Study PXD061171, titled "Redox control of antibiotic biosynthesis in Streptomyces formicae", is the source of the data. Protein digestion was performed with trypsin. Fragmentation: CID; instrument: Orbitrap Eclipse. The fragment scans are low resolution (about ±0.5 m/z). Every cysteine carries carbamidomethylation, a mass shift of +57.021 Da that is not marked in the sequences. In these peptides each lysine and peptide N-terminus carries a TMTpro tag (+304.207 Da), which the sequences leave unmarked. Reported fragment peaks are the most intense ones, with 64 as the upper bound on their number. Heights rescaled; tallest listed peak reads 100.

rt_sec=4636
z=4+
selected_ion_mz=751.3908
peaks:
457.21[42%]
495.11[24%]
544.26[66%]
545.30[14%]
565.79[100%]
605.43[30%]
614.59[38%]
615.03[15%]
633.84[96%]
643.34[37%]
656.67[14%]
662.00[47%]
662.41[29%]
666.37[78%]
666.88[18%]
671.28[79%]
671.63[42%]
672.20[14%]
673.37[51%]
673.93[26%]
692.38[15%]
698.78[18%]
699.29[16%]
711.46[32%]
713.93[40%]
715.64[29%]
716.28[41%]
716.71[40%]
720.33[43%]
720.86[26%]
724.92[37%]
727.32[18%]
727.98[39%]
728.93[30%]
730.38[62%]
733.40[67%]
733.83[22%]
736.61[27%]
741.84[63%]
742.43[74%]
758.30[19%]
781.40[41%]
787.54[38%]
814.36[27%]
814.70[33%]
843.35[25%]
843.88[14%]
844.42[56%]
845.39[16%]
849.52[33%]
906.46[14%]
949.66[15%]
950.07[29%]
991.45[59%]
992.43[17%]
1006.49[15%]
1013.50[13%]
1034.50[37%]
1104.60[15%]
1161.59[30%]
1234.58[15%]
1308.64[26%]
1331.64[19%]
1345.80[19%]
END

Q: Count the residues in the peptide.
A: It has 24 residues.

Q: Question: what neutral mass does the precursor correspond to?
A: Result 3001.534 Da; calc: (m/z − 1.00728) × 4.

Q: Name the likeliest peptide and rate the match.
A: ERQESALLNHPDFGLFNSVSPGQR (confidence 0.99)

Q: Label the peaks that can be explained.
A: 457.21 is y4+ | 544.26 is y5+ +S | 643.34 is y6+ +V | 730.38 is y7+ +S | 844.42 is y8+ +N | 991.45 is y9+ +F | 1104.60 is y10+ +L | 1161.59 is y11+ +G | 1308.64 is y12+ +F | 666.88 is y18+++ | 1345.80 is b9+ | 673.37 is b9++ | 741.84 is b10++ +H | 565.79 is b12+++ +PD | 950.07 is b14++ +FG | 633.84 is b14+++ | 1006.49 is b15++ +L | 671.63 is b15+++ | 787.54 is b18+++ +FNS | 849.52 is b20+++ +VS | 906.46 is a5+ | 545.30 is y5+ isotope | 845.39 is y8+ isotope | 992.43 is y9+ isotope

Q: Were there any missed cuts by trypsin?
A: Uncut after R2; total 1.

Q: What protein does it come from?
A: cAMP-binding proteins-catabolite gene activator and regulatory subunit of cAMP-dependent protein kinase (KY5_2744, A0A291Q809), residues 278 to 301.

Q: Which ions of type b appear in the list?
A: b9, b10, b12, b14, b15, b18 and b20.

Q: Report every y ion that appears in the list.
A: y4, y5, y6, y7, y8, y9, y10, y11, y12 and y18.